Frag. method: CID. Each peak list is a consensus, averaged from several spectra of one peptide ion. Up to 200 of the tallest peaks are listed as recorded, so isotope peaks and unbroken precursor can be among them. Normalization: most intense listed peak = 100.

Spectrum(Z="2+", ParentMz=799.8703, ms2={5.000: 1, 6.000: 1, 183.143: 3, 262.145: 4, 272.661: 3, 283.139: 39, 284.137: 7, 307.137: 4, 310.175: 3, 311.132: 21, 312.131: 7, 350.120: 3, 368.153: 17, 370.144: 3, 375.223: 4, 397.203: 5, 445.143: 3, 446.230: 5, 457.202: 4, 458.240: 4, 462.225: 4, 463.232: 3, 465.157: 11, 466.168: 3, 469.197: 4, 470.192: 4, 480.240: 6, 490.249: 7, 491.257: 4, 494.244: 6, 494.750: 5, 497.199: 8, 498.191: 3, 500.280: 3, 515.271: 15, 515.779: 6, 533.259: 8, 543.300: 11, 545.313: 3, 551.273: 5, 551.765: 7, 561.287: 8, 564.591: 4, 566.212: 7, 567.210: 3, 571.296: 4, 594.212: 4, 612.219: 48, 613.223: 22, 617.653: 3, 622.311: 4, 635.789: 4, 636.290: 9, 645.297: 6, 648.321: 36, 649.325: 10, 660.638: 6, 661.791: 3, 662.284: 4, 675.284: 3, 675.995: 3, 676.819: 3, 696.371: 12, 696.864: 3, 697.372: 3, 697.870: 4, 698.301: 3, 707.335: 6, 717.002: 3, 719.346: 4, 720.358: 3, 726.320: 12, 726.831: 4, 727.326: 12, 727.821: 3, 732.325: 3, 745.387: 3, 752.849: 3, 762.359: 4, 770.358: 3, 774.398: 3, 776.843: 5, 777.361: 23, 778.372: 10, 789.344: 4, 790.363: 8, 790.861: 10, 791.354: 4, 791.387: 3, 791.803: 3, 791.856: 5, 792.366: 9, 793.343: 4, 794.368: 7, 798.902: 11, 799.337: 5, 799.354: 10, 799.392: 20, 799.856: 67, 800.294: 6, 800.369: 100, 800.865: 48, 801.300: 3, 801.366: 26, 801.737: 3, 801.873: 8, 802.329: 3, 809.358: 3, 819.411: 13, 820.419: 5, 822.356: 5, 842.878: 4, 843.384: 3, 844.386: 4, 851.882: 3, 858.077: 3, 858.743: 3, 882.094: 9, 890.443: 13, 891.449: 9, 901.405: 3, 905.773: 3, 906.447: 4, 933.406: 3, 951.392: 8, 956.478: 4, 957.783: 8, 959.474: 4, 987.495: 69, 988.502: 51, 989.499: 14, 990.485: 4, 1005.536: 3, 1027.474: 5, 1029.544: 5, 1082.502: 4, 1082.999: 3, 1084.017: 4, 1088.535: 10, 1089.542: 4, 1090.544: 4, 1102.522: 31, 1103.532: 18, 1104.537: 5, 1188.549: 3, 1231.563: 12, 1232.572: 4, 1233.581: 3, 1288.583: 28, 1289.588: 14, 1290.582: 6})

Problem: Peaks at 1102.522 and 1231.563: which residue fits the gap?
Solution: Observed difference: 129.041. Matching residue: glutamate (E). Residue mass: 129.043.

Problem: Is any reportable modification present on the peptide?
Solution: Yes, modified as follows: deamidation on Q8.

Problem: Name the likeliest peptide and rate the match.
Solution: FYGEDPLQ[Deamidated]SADLSR (99%)

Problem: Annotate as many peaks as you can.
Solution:
262.145: y2+
283.139: a2+
284.137: a2+ iso1
311.132: b2+
312.131: b2+ iso1
368.153: b3+
375.223: y3+
465.157: internal-YGED
466.168: internal-YGED iso1
469.197: a4+
490.249: y4+
491.257: y4+ iso1
494.244: y9++
494.750: y9++ iso1
497.199: b4+
551.765: y10++
561.287: y5+
594.212: b5-H2O+
612.219: b5+
613.223: b5+ iso1
635.789: y12-H2O++
636.290: y12-NH3++
648.321: y6+
649.325: y6+ iso1
726.320: y13++
726.831: y13++ iso1
777.361: y7+
778.372: y7+ iso1
790.861: precursor-H2O++
791.354: precursor-H2O++ iso1
791.856: precursor-H2O++ iso2
792.366: precursor-H2O++ iso3
794.368: a7+
799.856: precursor++
800.369: precursor++ iso1
800.865: precursor++ iso2
801.366: precursor++ iso3
822.356: b7+
890.443: y8+
891.449: y8+ iso1
951.392: b8+
987.495: y9+
988.502: y9+ iso1
989.499: y9+ iso2
1102.522: y10+
1103.532: y10+ iso1
1104.537: y10+ iso2
1231.563: y11+
1232.572: y11+ iso1
1233.581: y11+ iso2
1288.583: y12+
1289.588: y12+ iso1
1290.582: y12+ iso2

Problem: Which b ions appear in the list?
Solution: b2, b3, b4, b5, b7 and b8.